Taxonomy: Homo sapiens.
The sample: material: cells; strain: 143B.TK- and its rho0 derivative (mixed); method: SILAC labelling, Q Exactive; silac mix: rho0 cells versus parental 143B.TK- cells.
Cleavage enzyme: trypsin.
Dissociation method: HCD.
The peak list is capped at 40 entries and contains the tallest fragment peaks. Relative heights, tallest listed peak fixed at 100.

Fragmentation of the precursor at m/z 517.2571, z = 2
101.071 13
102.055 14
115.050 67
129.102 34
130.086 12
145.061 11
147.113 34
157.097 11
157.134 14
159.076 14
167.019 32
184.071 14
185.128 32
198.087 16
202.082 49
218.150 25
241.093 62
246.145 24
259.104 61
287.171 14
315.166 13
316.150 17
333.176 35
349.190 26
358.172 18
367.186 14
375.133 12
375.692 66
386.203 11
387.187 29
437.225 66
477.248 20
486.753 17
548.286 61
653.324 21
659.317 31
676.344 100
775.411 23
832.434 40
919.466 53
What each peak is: y6 at 676.34 | b1 at 115.05 | b3-H2O at 241.09 | y5 at 548.29 | b3 at 259.10 | y9 at 919.47 | b2 at 202.08 | y8 at 832.43 | y1 at 147.11 | y1-H2O at 129.10 | y6-NH3 at 659.32 | y3 at 349.19 | y2 at 218.15 | y7 at 775.41 | y4 at 477.25 | b4 at 358.17 | b2-H2O at 184.07 | immonium Q at 101.07 | y1-NH3 at 130.09 | SG internal at 145.06 | GV internal at 157.10
Best candidate: [+43.0058]-ASGVQAQMAK [99%]
Modifications: carbamylation on the N-terminus | Formula: C41H72N14O15S | Monoisotopic mass: 1032.5022 Da | Bond coverage: 9 of 9 | Precursor neutral mass: 1032.500 Da | Residues whose order the peaks leave open: none